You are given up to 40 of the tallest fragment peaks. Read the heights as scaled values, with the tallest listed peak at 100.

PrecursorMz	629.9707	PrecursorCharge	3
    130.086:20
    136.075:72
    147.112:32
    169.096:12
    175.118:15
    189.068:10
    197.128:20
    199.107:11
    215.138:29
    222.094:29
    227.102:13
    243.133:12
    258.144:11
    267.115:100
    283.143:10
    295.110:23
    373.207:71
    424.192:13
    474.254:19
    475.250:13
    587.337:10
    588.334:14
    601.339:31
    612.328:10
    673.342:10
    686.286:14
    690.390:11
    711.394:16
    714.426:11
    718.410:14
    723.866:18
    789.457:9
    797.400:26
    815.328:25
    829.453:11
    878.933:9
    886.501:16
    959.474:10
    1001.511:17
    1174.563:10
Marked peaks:
* 147.112 = y1
* 373.207 = y3
* 474.254 = y4
* 587.337 = y5
* 1001.511 = y9
* 673.342 = y12^2+
* 723.866 = y13^2+
* 797.400 = y14^2+
* 878.933 = y15^2+
* 295.110 = b2
* 130.086 = y1-NH3
* 258.144 = y2-H2O
* 267.115 = a2
* 197.128 = internal LT-H2O
* 199.107 = internal TP
* 215.138 = internal LT
* 227.102 = internal PE
* 243.133 = internal EI
* 136.075 = imm(Y)
Proposed peptide: MYFTSEKGDEILTPEK - very strong
Precursor error: -3.7 ppm | Bond coverage: 9 of 15 | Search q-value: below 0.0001 | Protein match: Ig-like domain-containing protein (A0A671USN8) | Organism: Sparus aurata | Neutral mass: 1886.890 Da | Order not fixed by the main ion series: S5-K7, G8-I11, P14-E15
Probable co-eluting peptide: VRPC(cam)VVYGGADIGQQIR, charge 3, m/z 630.00; its peaks: y1 175.118, y5 601.339, b5 612.328, b6 711.394, y6 714.426, y7 829.453, b11 1174.563

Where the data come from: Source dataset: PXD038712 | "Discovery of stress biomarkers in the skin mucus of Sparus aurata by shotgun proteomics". This one is from Sparus aurata. Conditions of this sample: material: skin mucus; treatment: hypoxia. Protease: trypsin. Spectra from Q Exactive.